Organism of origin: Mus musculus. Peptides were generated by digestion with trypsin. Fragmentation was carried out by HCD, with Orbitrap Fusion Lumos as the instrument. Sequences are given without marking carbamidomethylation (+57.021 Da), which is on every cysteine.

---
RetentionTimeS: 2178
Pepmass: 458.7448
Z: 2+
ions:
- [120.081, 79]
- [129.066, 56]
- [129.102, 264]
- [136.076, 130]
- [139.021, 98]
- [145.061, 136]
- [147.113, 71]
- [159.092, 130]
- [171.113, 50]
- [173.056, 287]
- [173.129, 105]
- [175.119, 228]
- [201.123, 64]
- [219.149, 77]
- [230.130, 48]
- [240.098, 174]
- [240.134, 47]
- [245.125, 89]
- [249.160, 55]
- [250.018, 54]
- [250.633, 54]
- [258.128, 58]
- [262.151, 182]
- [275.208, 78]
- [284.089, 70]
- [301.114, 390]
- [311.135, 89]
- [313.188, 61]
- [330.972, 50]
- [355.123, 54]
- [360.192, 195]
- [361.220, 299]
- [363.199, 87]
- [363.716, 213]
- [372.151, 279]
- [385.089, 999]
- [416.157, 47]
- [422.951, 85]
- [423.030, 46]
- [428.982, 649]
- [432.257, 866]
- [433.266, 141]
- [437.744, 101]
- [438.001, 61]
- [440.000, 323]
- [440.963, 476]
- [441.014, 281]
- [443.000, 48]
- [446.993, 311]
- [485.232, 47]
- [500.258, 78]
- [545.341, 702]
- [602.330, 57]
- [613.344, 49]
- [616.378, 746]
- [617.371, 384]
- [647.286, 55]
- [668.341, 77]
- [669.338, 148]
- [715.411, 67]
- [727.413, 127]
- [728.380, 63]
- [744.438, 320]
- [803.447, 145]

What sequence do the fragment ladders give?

The precursor at m/z 458.7448, charge 2+, has a neutral mass of 915.475 Da.

y ions read from the C-terminal end; the starting point is water plus a proton (19.018):
y1 175.119: +156.101 = R
y2 262.151: +87.032 = S
y3 361.220: +99.069 = V
y4 432.257: +71.037 = A
y5 545.341: +113.084 = L/I
y6 616.378: +71.037 = A
y7 744.438: +128.060 = Q
The gap from the last y ion to the whole peptide (MH+) is 172.04, which corresponds to perhaps D + G (order unknown)

b fragments, read from the N-terminus, starting with one proton (1.007):
b? 173.056: +172.049 = perhaps D + G (order unknown)
b? 301.114: +128.058 = Q
b? 372.151: +71.037 = A
b? 485.232: +113.081 = L/I

Reading, N- to C-terminus: [172.049]QALAVSR (unresolved stretches are given as masses). Any L could be I.

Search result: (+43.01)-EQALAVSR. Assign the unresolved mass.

(+43.01)-E accounts for the 172.049 gap (calc. 172.048).
Peptide mass: 915.477 Da (calculated).

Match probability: 90%
What each peak is:
175.119,y1+ +R
262.151,y2+ +S
361.220,y3+ +V
432.257,y4+ +A
545.341,y5+ +L
616.378,y6+ +A
744.438,y7+ +Q
173.056,b1+ +(+43.01)-E
301.114,b2+ +Q
372.151,b3+ +A
485.232,b4+ +L
245.125,y2-NH3+
727.413,y7-NH3+
363.716,y7-H2O++
284.089,b2-NH3+
355.123,b3-NH3+
145.061,a1+
171.113,internal AV
313.188,internal QAL